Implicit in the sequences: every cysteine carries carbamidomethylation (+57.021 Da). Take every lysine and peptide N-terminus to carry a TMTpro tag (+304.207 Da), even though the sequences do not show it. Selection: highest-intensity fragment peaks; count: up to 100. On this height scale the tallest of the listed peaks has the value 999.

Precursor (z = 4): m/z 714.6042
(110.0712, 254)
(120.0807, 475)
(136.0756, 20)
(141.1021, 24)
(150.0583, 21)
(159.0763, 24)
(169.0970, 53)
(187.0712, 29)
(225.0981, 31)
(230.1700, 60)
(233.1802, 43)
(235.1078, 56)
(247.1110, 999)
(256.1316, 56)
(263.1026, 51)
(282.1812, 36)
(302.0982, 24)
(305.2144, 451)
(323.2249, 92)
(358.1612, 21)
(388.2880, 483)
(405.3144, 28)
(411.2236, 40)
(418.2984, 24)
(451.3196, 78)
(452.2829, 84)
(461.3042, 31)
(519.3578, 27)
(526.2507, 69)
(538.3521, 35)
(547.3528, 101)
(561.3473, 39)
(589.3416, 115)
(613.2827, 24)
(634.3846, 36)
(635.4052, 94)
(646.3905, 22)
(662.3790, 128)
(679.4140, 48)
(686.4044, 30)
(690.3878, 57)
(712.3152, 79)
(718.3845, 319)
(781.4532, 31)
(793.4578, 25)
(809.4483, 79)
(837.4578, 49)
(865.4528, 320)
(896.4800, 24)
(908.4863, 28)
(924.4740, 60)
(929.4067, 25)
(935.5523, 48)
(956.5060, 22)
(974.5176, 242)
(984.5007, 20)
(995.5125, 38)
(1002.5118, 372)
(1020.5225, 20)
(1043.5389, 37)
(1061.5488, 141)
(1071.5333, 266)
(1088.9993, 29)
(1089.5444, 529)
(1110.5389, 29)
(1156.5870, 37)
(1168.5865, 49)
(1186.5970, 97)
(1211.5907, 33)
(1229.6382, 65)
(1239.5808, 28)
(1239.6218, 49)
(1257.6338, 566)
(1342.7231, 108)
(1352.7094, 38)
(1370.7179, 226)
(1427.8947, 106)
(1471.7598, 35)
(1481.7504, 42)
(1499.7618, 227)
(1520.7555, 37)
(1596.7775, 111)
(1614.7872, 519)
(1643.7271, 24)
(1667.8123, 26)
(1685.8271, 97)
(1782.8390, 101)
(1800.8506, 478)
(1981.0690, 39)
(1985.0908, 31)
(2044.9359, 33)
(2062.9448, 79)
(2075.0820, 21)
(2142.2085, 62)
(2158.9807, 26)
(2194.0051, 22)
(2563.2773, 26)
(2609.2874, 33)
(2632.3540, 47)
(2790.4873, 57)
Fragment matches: 150.0583 = y1 +M, 247.1110 = y2 +P, 679.4140 = y3 +K, 793.4578 = y4 +N, 908.4863 = y5 +D, 452.2829 = b1 +F, 589.3416 = b2 +H, 718.3845 = b3 +E, 865.4528 = b4 +F, 1002.5118 = b5 +H, 1089.5444 = b6 +S, 1186.5970 = b7 +P, 1257.6338 = b8 +A, 1370.7179 = b9 +L, 1499.7618 = b10 +E, 1614.7872 = b11 +D, 1685.8271 = b12 +A, 1800.8506 = b13 +D, 2062.9448 = b15 +FD, 1088.9993 = b16++ +N, 2609.2874 = b17 +K, 984.5007 = b5-H2O, 1071.5333 = b6-H2O, 1168.5865 = b7-H2O, 1239.6218 = b8-H2O, 1352.7094 = b9-H2O, 1481.7504 = b10-H2O, 1596.7775 = b11-H2O, 1667.8123 = b12-H2O, 1782.8390 = b13-H2O, 2044.9359 = b15-H2O, 2158.9807 = b16-H2O, 561.3473 = a2, 690.3878 = a3, 837.4578 = a4, 974.5176 = a5, 1061.5488 = a6, 1229.6382 = a8, 1342.7231 = a9, 1471.7598 = a10, 141.1021 = int PA-CO, 159.0763 = int DA-CO, 169.0970 = int PA, 187.0712 = int DA, 225.0981 = int HS, 235.1078 = int DF-CO, 256.1316 = int SPA, 263.1026 = int DF, 282.1812 = int PAL, 302.0982 = int DAD, 358.1612 = int LED, 411.2236 = int PALE, 519.3578 = int NK-CO, 526.2507 = int PALED, 547.3528 = int NK, 662.3790 = int DNK, 809.4483 = int FDNK, 110.0712 = immonium H, 120.0807 = immonium F, 305.2144 = intact tag
ID: FHEFHSPALEDADFDNKPM
Probability: 99%
Formula: C117[13C]14H189N27[15N]4O38S | Calculated monoisotopic mass: 2854.3882 Da | Mass error: -0.2 ppm | Share of listed intensity explained: 81% | Bond coverage: 18 of 18 | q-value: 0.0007 | Peptide ends: one end was not made by the enzyme

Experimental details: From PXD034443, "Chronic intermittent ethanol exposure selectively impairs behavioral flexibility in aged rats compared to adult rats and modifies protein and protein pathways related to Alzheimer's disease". Sample from Rattus norvegicus. Cleaved with trypsin. Instrument for these spectra: Q Exactive HF.